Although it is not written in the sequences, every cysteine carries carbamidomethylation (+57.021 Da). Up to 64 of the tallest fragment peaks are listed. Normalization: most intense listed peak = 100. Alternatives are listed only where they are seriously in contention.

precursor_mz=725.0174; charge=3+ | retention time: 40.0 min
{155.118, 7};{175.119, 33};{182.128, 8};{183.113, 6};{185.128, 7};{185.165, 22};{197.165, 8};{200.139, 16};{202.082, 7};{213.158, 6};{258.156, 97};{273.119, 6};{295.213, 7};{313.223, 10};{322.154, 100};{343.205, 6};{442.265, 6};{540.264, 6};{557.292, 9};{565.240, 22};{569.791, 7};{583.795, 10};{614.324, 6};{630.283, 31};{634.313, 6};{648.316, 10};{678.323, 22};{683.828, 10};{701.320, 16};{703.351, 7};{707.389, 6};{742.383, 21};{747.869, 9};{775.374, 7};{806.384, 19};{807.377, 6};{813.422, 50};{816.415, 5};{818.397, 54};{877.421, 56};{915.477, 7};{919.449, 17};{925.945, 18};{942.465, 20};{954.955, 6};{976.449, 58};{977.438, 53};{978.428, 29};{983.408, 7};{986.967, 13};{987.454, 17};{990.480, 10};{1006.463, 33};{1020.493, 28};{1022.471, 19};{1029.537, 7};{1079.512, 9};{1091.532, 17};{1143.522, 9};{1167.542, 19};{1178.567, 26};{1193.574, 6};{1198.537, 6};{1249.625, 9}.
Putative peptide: KALEDETKNHEAQIQDM[+15.9949]R isolated at M+1 (prob. 90%)
Monoisotopic mass: 2171.0277 Da
Precursor neutral mass: 2172.030 Da (M+1 peak)
Annotated peaks: [(322.154, "y2+"), (258.156, "y2-CH4SO+"), (877.421, "y7+"), (813.422, "y7-CH4SO+"), (175.119, "y1+"), (1006.463, "y8+"), (565.240, "y4+"), (678.323, "y5+"), (742.383, "y6-CH4SO+"), (942.465, "y8-CH4SO+"), (806.384, "y6+"), (1022.471, "y17++"), (925.945, "b16++"), (200.139, "b2+"), (986.967, "y16++"), (583.795, "b10++"), (990.480, "y17-CH4SO++"), (683.828, "b12++"), (648.316, "b11++"), (313.223, "b3+"), (747.869, "b13++"), (1143.522, "y9+"), (557.292, "b5+"), (182.128, "b2-H2O+"), (295.213, "b3-H2O+"), (915.477, "b8+"), (185.128, "internal AL"), (703.351, "p-CH4SO+++"), (540.264, "b5-NH3+"), (954.955, "y16-CH4SO++"), (1193.574, "y10-CH4SO+"), (614.324, "y5-CH4SO+"), (442.265, "b4+"), (183.113, "b2-NH3+")]

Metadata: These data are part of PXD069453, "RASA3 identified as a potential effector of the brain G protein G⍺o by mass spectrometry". The sample comes from Mus musculus. The sample: material: whole brain lysate immunoprecipitate; treatment: anti-Gαo IP, GDP; dose: 100 µM nucleotide; extract: gel plug in-gel tryptic digest. The sample was digested using trypsin. MS2 spectra: HCD, acquired on Q Exactive Plus.